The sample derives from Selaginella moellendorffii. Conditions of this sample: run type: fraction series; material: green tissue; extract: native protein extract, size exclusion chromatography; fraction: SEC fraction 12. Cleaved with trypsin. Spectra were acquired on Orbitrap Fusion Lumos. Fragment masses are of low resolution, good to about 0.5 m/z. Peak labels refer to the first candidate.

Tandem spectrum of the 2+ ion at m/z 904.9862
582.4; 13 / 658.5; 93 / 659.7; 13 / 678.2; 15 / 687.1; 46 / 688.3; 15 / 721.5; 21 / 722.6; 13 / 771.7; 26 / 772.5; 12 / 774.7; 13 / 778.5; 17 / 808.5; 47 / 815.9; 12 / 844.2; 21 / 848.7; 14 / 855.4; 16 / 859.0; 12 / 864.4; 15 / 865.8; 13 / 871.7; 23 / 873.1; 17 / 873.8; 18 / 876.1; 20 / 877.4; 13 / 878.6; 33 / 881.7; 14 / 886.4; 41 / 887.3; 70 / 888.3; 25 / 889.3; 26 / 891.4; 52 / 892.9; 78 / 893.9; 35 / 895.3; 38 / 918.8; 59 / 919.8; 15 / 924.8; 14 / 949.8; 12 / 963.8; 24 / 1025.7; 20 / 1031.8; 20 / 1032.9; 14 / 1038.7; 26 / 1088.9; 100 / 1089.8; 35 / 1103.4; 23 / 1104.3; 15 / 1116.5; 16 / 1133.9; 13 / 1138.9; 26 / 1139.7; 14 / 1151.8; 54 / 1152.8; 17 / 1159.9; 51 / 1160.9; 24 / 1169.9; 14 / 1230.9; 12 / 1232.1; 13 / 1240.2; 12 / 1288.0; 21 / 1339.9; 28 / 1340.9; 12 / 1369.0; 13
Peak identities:
y6: 658.5
y6 isotope: 659.7
b7: 721.5
y7: 771.7
y7 isotope: 772.5
y15^2+: 774.7
b8: 778.5
y8: 918.8
y8 isotope: 919.8
y9: 1031.8
y9 isotope: 1032.9
b10: 1038.7
y10: 1088.9
y10 isotope: 1089.8
b11: 1151.8
b11 isotope: 1152.8
y11: 1159.9
y11 isotope: 1160.9
y12: 1230.9
y13: 1288.0
Matches:
- W[Trp->Kynurenin]AM[Oxidation]LGAAGIFIPEALTK (prob. 85%)
- none of these (prob. 15%)
PTMs: oxidation to kynurenine on W1 and oxidation on M3 | Molecular formula: C84H133N19O23S | Share of listed intensity explained: 39% | Bond coverage: 9 of 16